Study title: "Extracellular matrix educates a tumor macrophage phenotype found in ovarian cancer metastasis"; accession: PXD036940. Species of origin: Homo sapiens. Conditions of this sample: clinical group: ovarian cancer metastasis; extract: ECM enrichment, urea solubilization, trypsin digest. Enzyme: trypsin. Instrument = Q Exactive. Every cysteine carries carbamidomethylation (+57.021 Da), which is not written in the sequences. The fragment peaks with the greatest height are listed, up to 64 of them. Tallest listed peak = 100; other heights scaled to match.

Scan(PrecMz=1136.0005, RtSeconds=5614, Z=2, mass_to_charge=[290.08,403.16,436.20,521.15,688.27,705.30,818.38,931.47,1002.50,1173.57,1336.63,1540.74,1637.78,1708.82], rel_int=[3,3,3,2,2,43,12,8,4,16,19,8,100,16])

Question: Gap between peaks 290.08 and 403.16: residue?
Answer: Spacing 113.08 -> leucine or isoleucine (L/I), residue mass 113.08.

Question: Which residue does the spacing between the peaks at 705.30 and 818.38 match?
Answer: Observed 113.08, residue mass 113.08, matched to leucine or isoleucine (L/I).

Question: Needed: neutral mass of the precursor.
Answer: 2269.986 Da. Working: subtract the proton mass 1.00728 from the m/z, then multiply by 2.

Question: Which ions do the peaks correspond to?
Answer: {"436.20": "y3", "705.30": "y6", "818.38": "y7", "931.47": "y8", "1002.50": "y9", "1173.57": "y11", "1336.63": "y12", "1540.74": "y14", "1637.78": "y15", "1708.82": "y16", "290.08": "b2", "403.16": "b3", "688.27": "y6-NH3"}

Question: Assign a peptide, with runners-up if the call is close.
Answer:
  CEICAPGFYGNALLPGN(deam)CTR - 95%

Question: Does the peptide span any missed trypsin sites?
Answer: Missed sites: 0.